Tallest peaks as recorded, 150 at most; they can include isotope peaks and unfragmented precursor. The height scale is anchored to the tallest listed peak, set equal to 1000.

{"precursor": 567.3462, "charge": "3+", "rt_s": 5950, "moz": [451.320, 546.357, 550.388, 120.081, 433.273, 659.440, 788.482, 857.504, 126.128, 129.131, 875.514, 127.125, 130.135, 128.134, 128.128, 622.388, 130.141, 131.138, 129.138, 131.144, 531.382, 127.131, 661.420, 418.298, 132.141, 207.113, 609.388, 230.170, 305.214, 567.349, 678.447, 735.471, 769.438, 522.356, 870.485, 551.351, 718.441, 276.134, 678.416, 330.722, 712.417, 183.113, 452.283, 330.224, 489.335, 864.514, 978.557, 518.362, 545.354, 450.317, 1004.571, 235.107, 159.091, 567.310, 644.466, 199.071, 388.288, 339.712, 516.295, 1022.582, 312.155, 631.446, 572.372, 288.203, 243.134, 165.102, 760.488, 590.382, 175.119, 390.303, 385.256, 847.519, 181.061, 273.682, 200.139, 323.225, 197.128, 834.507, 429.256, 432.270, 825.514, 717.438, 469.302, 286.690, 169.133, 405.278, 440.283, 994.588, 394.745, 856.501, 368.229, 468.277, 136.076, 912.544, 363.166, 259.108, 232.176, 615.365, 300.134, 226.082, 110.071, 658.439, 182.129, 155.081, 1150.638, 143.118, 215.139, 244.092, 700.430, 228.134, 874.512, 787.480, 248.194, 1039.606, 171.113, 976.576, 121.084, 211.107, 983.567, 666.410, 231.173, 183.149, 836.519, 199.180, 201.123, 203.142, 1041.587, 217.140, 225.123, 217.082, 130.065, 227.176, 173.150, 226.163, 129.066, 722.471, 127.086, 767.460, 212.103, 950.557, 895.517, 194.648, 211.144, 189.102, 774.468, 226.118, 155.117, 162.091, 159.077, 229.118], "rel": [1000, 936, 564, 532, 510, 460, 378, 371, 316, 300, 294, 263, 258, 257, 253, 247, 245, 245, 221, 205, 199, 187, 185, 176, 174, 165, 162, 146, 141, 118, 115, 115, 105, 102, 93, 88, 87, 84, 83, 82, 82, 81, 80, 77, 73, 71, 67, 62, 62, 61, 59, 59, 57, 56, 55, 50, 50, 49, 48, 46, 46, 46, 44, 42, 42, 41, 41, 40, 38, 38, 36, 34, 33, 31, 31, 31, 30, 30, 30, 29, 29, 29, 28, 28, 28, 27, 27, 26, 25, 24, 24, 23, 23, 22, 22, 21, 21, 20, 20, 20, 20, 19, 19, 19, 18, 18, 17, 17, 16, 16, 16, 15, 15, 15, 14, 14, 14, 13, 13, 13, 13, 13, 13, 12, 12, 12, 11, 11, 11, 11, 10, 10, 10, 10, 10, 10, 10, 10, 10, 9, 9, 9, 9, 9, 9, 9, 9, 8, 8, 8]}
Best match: (+304.21)-QLLESFQVK(+304.21)
How sure: very high, 99%
PTMs: a TMTpro tag on the N-terminus and a TMTpro tag on K9; Chemical formula: C66[13C]14H132N14[15N]4O21; Monoisotopic mass: 1699.0166 Da; Explained intensity: 70%; Bond coverage: 8 of 8; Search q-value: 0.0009; Source protein: CD9 antigen (Cd9, P40240); Protein positions: 169-177; Taxon: Mus musculus; Precursor neutral mass: 1699.017 Da
Assigned peaks: 451.320 = y1+, 226.163 = y1++, 550.388 = y2+, 678.447 = y3+, 825.514 = y4+, 912.544 = y5+, 1041.587 = y6+, 433.273 = b1+, 546.357 = b2+, 659.440 = b3+, 788.482 = b4+, 875.514 = b5+, 1022.582 = b6+, 1150.638 = b7+, 661.420 = y3-NH3+, 895.517 = y5-NH3+, 857.504 = b5-H2O+, 1004.571 = b6-H2O+, 405.278 = a1+, 518.362 = a2+, 631.446 = a3+, 760.488 = a4+, 847.519 = a5+, 994.588 = a6+, 567.349 = precursor+++, 199.071 = int ES-H2O, 199.180 = int LL-CO, 200.139 = int QV-CO, 207.113 = int SF-CO, 215.139 = int LE-CO, 217.082 = int ES, 225.123 = int LE-H2O, 227.176 = int LL, 228.134 = int QV, 235.107 = int SF, 243.134 = int LE, 276.134 = int FQ, 363.166 = int SFQ, 120.081 = imm F, 305.214 = tag ion, 126.128 = tag reporter, 127.125 = tag reporter, 127.131 = tag reporter, 128.128 = tag reporter, 128.134 = tag reporter, 129.131 = tag reporter, 129.138 = tag reporter, 130.135 = tag reporter, 130.141 = tag reporter, 131.138 = tag reporter, 131.144 = tag reporter, 132.141 = tag reporter, 121.084 = imm F isotope

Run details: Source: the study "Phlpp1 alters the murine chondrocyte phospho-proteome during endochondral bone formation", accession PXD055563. Derived from Mus musculus. Recorded for this sample: material: chondrocytes; extract: total protein (unenriched); fraction: 05. Proteolysis: trypsin. Instrument: Orbitrap Fusion Lumos.